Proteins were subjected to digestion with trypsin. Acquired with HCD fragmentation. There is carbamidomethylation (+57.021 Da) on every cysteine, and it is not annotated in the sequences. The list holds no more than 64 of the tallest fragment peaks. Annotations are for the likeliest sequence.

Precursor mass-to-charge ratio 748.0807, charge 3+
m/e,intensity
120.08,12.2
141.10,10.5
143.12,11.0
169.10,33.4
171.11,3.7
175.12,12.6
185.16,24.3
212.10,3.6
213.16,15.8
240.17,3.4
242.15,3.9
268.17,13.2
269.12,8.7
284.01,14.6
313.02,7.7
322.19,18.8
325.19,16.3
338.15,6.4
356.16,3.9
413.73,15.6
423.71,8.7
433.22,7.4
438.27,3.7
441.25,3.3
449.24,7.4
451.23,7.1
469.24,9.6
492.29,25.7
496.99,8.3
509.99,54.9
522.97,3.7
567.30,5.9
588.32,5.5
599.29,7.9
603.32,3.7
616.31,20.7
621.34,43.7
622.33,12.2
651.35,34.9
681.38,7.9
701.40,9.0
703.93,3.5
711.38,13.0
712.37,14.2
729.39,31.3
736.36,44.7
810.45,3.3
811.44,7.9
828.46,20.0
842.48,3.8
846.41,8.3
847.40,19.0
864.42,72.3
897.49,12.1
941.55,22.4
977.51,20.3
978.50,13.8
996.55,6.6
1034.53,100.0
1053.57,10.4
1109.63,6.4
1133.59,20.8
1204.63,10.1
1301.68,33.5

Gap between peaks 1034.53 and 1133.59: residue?
Observed 99.06, residue mass 99.07, matched to valine (V).

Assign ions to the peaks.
{"imm F": 120.08, "int(PA-CO)": 141.10, "int(AV-CO)": 143.12, "int(PA)": 169.10, "int(AV)": 171.11, "y1": 175.12, "a2": 185.16, "int(PN)": 212.10, "b2": 213.16, "int(IQ)": 242.15, "int(PAV)": 268.17, "int(PNG)": 269.12, "y2": 322.19, "int(LPN)": 325.19, "int(PNGS)": 356.16, "y7-H2O++": 423.71, "int(PAVGI)": 438.27, "int(PNGSL)": 469.24, "y4": 492.29, "y10++": 567.30, "y5-H2O": 603.32, "int(PNGSLF)": 616.31, "y5": 621.34, "y12++": 651.35, "y6": 736.36, "b8-H2O": 810.45, "b8-NH3": 811.44, "b8": 828.46, "y7-H2O": 846.41, "y7-NH3": 847.40, "y7": 864.42, "b9": 941.55, "y8": 977.51, "y9": 1034.53, "b11": 1109.63, "y10": 1133.59, "y11": 1204.63, "y12": 1301.68}

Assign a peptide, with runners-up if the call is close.
VLPNGSLFLPAVGIQDEGIFR (high)